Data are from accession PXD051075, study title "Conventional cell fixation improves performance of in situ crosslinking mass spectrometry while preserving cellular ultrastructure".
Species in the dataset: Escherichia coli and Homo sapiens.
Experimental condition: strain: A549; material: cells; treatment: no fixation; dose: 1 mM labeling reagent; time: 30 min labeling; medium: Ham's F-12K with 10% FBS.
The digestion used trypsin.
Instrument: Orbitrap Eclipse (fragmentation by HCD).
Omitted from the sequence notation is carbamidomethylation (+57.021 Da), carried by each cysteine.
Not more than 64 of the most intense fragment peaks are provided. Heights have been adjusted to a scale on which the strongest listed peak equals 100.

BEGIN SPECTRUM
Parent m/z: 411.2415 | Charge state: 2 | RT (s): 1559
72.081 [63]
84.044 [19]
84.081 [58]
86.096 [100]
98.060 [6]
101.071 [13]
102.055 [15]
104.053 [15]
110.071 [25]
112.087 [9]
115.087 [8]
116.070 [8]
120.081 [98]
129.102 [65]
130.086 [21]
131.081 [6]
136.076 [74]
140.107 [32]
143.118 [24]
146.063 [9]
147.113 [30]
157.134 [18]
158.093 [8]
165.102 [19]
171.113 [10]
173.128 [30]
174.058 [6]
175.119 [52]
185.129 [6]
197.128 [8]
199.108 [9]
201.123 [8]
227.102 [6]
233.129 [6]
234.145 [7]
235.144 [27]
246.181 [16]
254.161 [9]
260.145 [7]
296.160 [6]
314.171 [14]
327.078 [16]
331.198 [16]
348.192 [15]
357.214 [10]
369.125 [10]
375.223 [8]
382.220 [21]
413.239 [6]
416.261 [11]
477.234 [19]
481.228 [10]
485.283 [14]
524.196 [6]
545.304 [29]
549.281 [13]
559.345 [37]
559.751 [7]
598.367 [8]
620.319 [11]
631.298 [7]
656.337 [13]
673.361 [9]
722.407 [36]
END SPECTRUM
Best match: VYIAEVK
P(correct): 95%
Modified residues: none; Chemical formula: C39H64N8O11; Backbone bonds with an ion: 5 of 6; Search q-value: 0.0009; Source protein: Inter-alpha-trypsin inhibitor heavy chain H6 (ITIH6, Q6UXX5); Residues: 92-98
Fragment ions: imm. V 72.081, imm. E-H2O 84.044, imm. K-NH3 84.081, imm. L/I 86.096, imm. E 102.055, y1-H2O 129.102, y1-NH3 130.086, imm. Y 136.076, y1 147.113, a2 235.144, y2 246.181, IAE-H2O internal 296.160, IAE internal 314.171, YIA internal 348.192, y3-H2O 357.214, y3 375.223, IAEV internal 413.239, YIAE internal 477.234, y5 559.345, y6 722.407